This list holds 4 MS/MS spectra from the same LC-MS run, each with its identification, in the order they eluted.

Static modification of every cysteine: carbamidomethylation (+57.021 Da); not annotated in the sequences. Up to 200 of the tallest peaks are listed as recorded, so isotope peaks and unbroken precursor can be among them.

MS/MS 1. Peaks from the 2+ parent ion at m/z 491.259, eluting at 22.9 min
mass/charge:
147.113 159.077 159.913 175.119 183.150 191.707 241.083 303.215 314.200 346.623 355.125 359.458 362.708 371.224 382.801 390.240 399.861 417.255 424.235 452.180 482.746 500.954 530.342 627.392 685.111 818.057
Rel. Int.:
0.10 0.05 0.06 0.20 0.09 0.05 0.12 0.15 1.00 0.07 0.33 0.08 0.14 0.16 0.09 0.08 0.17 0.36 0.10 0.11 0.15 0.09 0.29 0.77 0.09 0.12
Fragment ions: y1 +R = 175.119 | y2 +K = 303.215 | y3 +N = 417.255 | y4 +L = 530.342 | y5 +P = 627.392 | y5²⁺ = 314.200 | y6²⁺ +N = 371.224 | b2 +[Gln->pyro-Glu]-QE = 241.083 | b3 +N = 355.125 | b4 +P = 452.180 | y6-NH3²⁺ = 362.708 | precursor-NH3²⁺ = 482.746
Suggested sequence: [Gln->pyro-Glu]-QENPLNKR (very strong)
Intensity explained: 75%

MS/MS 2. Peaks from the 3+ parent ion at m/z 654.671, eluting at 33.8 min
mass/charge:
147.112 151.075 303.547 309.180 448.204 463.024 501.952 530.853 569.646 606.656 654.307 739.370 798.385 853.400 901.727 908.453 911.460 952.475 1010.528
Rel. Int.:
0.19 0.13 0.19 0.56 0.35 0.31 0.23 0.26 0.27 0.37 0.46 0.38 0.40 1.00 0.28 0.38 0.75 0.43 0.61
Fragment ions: y1 +K = 147.112 | y4 +GED = 448.204 | y6 +YK = 739.370 | y7 +N = 853.400 | y8 +V = 952.475 | y16³⁺ = 606.656 | b8 = 798.385 | b9 +I = 911.460 | b10 +V = 1010.528 | b17²⁺ = 908.453
Suggested sequence: SGPAEKPMIVVNYKGEDK (strong)
Intensity explained: 64%

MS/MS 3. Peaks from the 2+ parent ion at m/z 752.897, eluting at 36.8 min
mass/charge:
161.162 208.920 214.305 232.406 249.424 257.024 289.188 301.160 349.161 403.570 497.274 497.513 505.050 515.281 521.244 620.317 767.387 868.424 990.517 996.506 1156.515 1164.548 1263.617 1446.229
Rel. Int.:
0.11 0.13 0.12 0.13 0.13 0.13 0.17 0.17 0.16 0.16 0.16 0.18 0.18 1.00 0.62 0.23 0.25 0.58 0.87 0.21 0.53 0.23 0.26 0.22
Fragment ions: y3 +AAK = 289.188 | y5 +PE = 515.281 | y10 = 1164.548 | y11 +V = 1263.617 | b8 = 990.517 | y5-H2O = 497.274
Suggested sequence: KLVYEELDPEAAK (strong)
Intensity explained: 39%

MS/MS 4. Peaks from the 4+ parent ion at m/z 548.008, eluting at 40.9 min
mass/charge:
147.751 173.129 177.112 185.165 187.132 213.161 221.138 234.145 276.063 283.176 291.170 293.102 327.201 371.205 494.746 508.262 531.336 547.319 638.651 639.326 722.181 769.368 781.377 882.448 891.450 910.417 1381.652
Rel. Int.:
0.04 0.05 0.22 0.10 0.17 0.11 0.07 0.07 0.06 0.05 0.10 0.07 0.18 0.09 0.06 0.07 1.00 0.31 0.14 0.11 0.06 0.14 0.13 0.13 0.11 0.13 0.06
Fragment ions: y2 +SK = 234.145 | y3 +H = 371.205 | y4 +H = 508.262 | y6 +CL = 781.377 | y7 +E = 910.417 | y15³⁺ = 638.651 | b2 +DC = 276.063
Suggested sequence: DCTLLREDYLECLHHSK (strong)
Intensity explained: 18%

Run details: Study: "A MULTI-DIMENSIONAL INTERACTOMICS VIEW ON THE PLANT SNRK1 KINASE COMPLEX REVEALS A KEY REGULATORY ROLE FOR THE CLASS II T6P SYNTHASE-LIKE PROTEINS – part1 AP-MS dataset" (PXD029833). The sample material stems from Arabidopsis thaliana. The study maps the protein interaction landscape of the plant SnRK1 kinase complex in Arabidopsis. This part holds affinity purification–mass spectrometry runs of GSrhino-tagged SnRK1 subunits and interactors, expressed in cell cultures or seedlings, with some experiments using DSP cross-linking or digitonin. Protein cleavage by trypsin.